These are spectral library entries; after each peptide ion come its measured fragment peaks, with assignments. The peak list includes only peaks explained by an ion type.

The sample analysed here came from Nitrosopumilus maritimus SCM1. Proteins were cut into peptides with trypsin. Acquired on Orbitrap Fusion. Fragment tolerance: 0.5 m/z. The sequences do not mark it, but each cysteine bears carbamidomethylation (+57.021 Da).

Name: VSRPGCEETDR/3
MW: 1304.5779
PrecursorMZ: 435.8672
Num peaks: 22
175.12 253 y1
187.11 43 b2
290.15 48 y2
315.20 52 a3
343.31 87 b3
391.23 240 y3
392.29 39 y3 isotope
482.28 81 y8++
497.27 51 b5
502.26 38 y4-H2O
520.30 171 y4
560.31 118 y9++
566.35 43 b10++
594.77 178 y10-H2O++
603.80 999 y10++
649.32 87 y5
650.34 47 y5 isotope
657.43 64 b6
866.35 50 y7
945.42 38 y8-H2O
963.42 165 y8
964.38 69 y8 isotope
Estimated confidence: 99%

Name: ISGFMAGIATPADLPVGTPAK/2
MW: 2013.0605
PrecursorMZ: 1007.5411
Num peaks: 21
315.29 299 y3
377.36 179 a4
405.24 129 b4
473.33 140 y5
533.35 194 y11++
636.40 167 a7
646.40 136 b7-H2O
664.38 297 b7
665.37 144 b7 isotope
669.51 475 y7
670.44 189 y7 isotope
782.56 209 y8
1065.68 999 y11
1066.66 642 y11 isotope
1166.70 482 y12
1167.70 366 y12 isotope
1237.75 792 y13
1238.74 744 y13 isotope
1407.84 444 y15
1408.89 387 y15 isotope
1478.86 207 y16
Estimated confidence: 99%